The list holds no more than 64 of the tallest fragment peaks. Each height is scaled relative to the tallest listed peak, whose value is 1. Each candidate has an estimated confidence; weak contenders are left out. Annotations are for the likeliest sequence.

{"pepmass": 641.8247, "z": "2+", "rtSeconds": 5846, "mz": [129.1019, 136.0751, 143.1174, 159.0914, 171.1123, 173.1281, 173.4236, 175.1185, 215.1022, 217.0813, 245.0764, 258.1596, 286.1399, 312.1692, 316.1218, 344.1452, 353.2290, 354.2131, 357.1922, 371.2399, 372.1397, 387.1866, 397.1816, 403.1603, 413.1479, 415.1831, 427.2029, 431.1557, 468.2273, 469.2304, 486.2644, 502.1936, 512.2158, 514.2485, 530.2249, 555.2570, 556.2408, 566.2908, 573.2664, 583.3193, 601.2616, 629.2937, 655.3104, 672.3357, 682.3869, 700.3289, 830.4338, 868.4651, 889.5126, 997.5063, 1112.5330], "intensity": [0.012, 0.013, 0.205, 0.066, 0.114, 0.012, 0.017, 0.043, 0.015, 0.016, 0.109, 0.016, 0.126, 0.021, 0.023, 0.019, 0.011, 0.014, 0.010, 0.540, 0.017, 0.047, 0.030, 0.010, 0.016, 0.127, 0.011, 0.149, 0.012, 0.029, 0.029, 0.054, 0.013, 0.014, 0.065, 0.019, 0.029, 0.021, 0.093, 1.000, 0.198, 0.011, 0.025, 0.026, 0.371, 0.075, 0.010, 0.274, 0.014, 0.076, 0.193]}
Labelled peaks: 175.1185 [y1 +R]; 371.2399 [y3 +PV]; 486.2644 [y4 +D]; 583.3193 [y5 +P]; 682.3869 [y6 +V]; 868.4651 [y7 +W]; 997.5063 [y8 +E]; 1112.5330 [y9 +D]; 171.1123 [b2 +AV]; 286.1399 [b3 +D]; 415.1831 [b4 +E]; 601.2616 [b5 +W]; 700.3289 [b6 +V]; 353.2290 [y3-H2O]; 354.2131 [y3-NH3]; 566.2908 [y5-NH3]; 143.1174 [a2]; 387.1866 [a4]; 573.2664 [a5]; 672.3357 [a6]; 215.1022 [int(VD)]; 217.0813 [int(DE-CO)]; 245.0764 [int(DE)]; 344.1452 [int(VDE)]; 413.1479 [int(DEW-H2O)]; 431.1557 [int(DEW)]; 530.2249 [int(VDEW)]; 159.0914 [imm(W)]
Ranked matches:
  AVDEWVPDPVR (99%)
Formula: C58H87N15O18
Calculated mass: 1281.6354 Da
Error: -0.4 ppm
Share of listed intensity explained: 91%
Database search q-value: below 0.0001
Protein match: Elongation factor Tu (tuf, A0A3E2VS70)
Location: 197-207
Observed mass: 1281.635 Da
Residues whose order the peaks leave open: A1-V2, P9-V10

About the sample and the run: Conditions of this sample: material: cell lysate; treatment: vehicle (DMSO); time: 4 h. Proteolysis was carried out with trypsin. Instrument used: Orbitrap Fusion.